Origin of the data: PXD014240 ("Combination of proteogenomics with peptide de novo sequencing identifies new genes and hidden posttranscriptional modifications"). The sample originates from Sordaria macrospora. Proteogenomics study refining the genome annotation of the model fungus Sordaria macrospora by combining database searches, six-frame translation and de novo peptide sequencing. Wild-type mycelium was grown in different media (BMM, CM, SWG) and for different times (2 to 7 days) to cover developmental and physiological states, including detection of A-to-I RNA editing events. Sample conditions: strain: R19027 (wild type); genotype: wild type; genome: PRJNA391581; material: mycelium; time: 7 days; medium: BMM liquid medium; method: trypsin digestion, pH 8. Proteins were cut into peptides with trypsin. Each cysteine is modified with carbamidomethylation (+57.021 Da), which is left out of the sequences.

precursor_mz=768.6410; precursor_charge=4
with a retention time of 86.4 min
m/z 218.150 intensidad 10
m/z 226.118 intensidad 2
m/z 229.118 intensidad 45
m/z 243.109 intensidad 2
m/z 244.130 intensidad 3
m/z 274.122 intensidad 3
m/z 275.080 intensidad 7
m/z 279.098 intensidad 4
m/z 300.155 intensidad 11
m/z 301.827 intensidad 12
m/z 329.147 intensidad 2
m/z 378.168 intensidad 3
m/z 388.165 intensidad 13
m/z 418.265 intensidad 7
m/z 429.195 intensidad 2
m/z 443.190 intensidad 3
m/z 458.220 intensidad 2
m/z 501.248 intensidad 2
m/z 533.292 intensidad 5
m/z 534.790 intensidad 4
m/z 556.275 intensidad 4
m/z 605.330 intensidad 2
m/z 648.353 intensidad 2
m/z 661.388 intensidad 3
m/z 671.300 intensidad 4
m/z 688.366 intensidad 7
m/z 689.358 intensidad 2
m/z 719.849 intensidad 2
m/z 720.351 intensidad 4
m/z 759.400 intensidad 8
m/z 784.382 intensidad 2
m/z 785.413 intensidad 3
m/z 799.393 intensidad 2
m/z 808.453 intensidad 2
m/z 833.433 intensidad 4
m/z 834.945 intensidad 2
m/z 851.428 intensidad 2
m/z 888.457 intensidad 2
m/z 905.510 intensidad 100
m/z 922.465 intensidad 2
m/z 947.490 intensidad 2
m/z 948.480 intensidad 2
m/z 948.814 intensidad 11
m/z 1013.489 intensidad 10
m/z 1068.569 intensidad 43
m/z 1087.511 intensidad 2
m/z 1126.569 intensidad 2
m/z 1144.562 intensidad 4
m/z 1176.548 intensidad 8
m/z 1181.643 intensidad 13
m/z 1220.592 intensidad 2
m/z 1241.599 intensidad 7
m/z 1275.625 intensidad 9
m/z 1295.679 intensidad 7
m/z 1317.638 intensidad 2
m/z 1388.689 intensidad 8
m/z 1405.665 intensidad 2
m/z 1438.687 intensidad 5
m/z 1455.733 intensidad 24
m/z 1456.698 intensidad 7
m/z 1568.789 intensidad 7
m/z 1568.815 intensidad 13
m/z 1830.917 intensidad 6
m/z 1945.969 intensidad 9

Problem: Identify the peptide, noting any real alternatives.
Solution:
- DLAEQNIDKVDYVICNLYPFKDTVAK 99%

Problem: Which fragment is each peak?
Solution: y2 at 218.150 | b2 at 229.118 | internal QN at 243.109 | internal DK at 244.130 | internal IC at 274.122 | internal CN at 275.080 | internal DY at 279.098 | b3 at 300.155 | internal AEQ at 329.147 | internal VDY at 378.168 | internal ICN at 388.165 | y4 at 418.265 | b4 at 429.195 | internal AEQN at 443.190 | internal ICNL at 501.248 | y5 at 533.292 | y9^2 at 534.790 | y11^2 at 648.353 | y6 at 661.388 | b6 at 671.300 | internal PFKDTV at 688.366 | y12-NH3^2 at 719.849 | b7 at 784.382 | y7 at 808.453 | y8 at 905.510 | y24^3 at 948.480 | y9 at 1068.569 | b10 at 1126.569 | y10 at 1181.643 | b11 at 1241.599 | y12-NH3 at 1438.687 | y12 at 1455.733 | y13 at 1568.815 | y16 at 1945.969

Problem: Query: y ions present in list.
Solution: y2, y4, y5, y6, y7, y8, y9, y10, y11, y12, y13, y16 and y24.